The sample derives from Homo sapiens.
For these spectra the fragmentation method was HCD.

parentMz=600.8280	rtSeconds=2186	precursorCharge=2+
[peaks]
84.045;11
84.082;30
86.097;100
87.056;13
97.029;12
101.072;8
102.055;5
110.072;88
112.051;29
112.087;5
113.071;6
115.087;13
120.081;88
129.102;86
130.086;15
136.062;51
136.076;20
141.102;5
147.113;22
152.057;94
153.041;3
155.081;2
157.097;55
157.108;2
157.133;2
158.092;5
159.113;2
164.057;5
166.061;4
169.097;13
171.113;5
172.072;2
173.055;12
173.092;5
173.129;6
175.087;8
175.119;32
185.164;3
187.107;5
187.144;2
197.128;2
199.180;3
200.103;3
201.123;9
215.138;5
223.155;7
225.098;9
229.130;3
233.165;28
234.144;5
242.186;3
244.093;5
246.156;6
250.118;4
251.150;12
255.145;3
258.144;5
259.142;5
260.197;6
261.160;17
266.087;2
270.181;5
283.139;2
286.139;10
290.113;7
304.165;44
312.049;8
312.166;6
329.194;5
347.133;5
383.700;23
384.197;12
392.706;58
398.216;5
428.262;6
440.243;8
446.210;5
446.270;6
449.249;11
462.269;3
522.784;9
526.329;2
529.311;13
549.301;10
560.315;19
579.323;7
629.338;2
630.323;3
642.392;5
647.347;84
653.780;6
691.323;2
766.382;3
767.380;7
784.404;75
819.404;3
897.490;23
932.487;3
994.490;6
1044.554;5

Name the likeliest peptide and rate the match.
(+43.01)-IFLHSNSIAR
Certainty: 99%

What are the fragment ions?
86.10 (imm L/I); 87.06 (imm N); 110.07 (imm H); 112.09 (imm R-NH3); 120.08 (imm F); 129.10 (a1); 157.10 (b1); 157.11 (y1-H2O); 158.09 (y1-NH3); 173.13 (internal SI-CO); 175.12 (y1); 201.12 (internal SI); 223.16 (internal LH-CO); 225.10 (internal HS); 229.13 (y2-NH3); 233.17 (internal FL-CO); 246.16 (y2); 251.15 (internal LH); 261.16 (internal FL); 304.17 (b2); 312.17 (b5-H2O++); 383.70 (y7-H2O++); 384.20 (y7-NH3++); 392.71 (y7++); 398.22 (internal FLH); 428.26 (y4-H2O); 440.24 (y8-H2O++); 446.27 (y4); 449.25 (y8++); 522.78 (y9++); 560.32 (y5); 629.34 (y6-H2O); 630.32 (y6-NH3); 647.35 (y6); 767.38 (y7-NH3); 784.40 (y7); 897.49 (y8); 1044.55 (y9)